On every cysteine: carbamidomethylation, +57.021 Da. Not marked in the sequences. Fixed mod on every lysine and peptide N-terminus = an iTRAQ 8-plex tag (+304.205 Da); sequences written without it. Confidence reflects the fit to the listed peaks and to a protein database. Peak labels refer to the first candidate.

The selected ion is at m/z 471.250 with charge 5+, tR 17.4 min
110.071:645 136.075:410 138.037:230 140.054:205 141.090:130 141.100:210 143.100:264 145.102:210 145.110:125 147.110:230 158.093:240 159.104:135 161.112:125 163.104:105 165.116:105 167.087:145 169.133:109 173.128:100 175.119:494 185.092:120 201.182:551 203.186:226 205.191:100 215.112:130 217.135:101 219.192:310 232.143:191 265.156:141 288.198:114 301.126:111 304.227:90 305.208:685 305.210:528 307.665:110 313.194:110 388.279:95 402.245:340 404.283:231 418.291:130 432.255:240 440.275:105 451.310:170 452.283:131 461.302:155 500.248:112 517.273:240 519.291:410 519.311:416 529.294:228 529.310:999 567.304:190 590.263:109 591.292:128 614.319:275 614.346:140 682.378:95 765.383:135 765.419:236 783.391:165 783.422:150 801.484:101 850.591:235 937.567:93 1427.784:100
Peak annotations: y1+ +R (175.12); y2+ +L (288.20); y3+ +N (402.25); y4+ +D (517.27); y5+ +P (614.32); y5++ (307.67); b1+ +F (452.28); b2+ +D (567.30); b7+ (1427.78); y1-NH3+ (158.09); y4-NH3+ (500.25); b4-H2O+ (783.39); immonium H (110.07); tag ion (305.21)
Top candidate: FDFSHGKPVDPDNLR
How sure: confident, 99%
Modified residues: only the fixed ones
Chemical formula: C92[13C]14H162N28[15N]2O30
Intensity explained: 26%
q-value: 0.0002
Order not fixed by the main ion series: F3-K7, P8-D10

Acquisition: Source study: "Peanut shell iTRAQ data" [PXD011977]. The sample was taken from Arachis hypogaea. The sample: run type: fraction series; material: shell; extract: high-pH reversed-phase peptide fraction; itraq channels: mixed treatment conditions. Enzyme: trypsin. MS/MS acquired on TripleTOF 5600.